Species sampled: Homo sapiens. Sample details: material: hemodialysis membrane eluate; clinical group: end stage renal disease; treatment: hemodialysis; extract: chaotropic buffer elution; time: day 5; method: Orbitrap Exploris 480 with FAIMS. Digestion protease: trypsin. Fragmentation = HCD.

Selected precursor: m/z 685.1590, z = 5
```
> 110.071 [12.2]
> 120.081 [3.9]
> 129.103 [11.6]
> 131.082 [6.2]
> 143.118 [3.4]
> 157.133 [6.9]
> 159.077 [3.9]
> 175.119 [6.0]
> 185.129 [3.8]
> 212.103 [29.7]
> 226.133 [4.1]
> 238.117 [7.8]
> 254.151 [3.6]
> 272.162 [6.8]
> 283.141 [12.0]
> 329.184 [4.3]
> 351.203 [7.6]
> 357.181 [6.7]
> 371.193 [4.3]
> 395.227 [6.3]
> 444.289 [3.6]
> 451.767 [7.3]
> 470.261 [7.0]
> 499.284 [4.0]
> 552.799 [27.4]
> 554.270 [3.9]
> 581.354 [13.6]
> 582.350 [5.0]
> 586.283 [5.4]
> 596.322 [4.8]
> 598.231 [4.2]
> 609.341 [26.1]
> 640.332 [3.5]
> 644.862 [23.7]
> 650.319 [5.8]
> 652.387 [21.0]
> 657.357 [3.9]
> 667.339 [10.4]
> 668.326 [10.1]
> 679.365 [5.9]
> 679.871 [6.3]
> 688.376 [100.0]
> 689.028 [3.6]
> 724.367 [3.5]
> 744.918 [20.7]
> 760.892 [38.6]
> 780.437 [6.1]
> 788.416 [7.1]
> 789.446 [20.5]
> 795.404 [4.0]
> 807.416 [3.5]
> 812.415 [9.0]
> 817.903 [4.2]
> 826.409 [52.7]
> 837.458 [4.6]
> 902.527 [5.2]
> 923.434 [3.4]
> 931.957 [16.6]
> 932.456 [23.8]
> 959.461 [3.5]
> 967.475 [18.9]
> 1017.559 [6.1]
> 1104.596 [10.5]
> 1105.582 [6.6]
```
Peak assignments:
mz,ion
175.119,y1+ +R
444.289,y3+ +K(fo)L
581.354,y4+ +H
652.387,y5+ +A
789.446,y6+ +H
395.227,y6++
902.527,y7+ +L
451.767,y7++
1017.559,y8+ +D
1104.596,y9+ +S
552.799,y9++
609.341,y10++ +L
644.862,y11++ +A
688.376,y12++ +S
744.918,y13++ +L
780.437,y14++ +A
837.458,y15++ +N
596.322,b12++
760.892,b15++ +VDD
826.409,b16++ +M
931.957,b18++ +PN
967.475,b19++ +A
679.365,y12-H2O++
817.903,b16-NH3++
923.434,b18-NH3++
131.082,internal-SA-CO
157.133,internal-AL-CO
159.077,internal-SA
185.129,internal-AL
212.103,internal-PN
254.151,internal-ALS-H2O
272.162,internal-ALS
283.141,internal-PNA
329.184,internal-LTN
371.193,internal-ADAL
110.071,imm H
679.871,y12-H2O++ 13C
932.456,b18++ 13C
Match: KVADALTNAVAHVDDMPNALSALSDLHAHK(fo)LR
Chance of being right: 0.90
Other possibilities: nothing close
Mass error: +0.4 ppm
Matched intensity: 79%
From protein: Hemoglobin subunit alpha (HBA1, P69905)
Protein's organism: Homo sapiens